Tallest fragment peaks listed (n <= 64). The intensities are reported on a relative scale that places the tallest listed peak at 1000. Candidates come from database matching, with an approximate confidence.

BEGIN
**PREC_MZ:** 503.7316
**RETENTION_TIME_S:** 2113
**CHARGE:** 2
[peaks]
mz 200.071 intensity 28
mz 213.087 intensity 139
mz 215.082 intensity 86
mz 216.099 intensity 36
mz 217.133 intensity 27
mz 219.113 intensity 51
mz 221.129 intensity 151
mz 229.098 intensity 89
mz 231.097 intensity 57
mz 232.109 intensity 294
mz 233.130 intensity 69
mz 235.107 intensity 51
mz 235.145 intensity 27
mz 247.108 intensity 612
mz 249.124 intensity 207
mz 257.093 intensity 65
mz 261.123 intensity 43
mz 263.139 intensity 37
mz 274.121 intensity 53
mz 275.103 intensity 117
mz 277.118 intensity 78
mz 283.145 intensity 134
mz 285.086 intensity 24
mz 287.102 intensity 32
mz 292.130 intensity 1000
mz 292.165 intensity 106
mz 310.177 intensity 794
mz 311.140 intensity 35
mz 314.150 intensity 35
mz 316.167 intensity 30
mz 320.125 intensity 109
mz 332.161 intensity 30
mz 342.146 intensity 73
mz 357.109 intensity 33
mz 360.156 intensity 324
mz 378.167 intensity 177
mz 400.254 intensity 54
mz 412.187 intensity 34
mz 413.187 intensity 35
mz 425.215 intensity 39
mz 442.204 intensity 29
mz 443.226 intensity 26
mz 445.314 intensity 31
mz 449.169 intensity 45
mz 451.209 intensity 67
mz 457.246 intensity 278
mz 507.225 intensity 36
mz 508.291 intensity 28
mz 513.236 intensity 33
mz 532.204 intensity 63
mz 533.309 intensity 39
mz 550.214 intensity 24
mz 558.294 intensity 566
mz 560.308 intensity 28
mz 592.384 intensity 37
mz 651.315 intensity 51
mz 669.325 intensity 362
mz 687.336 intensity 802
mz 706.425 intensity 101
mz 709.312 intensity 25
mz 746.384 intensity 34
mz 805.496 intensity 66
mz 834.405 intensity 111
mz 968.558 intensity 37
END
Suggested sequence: [+57.0215]-DFETFYK - 70%; or D[+57.0215]FETFYK - 20%
Localization is not certain.
Peak annotations, taking the likeliest candidate: 213.087 ET-H2O internal; 221.129 TF-CO internal; 231.097 ET internal; 249.124 TF internal; 277.118 FE internal; 283.145 FY-CO internal; 292.130 a2+; 292.165 y2-H2O+; 310.177 y2+; 311.140 FY internal; 320.125 b2+; 360.156 FET-H2O internal; 378.167 FET internal; 412.187 TFY internal; 449.169 b3+; 457.246 y3+; 532.204 b4-H2O+; 550.214 b4+; 558.294 y4+; 669.325 y5-H2O+; 687.336 y5+; 834.405 y6+

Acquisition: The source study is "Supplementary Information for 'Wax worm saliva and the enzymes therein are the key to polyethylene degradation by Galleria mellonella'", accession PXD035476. Sample organism: Galleria mellonella. Sample details: material: saliva; time: larva; medium: beeswax. The peptides result from digestion with trypsin. Tandem mass spectra were obtained on Q Exactive HF.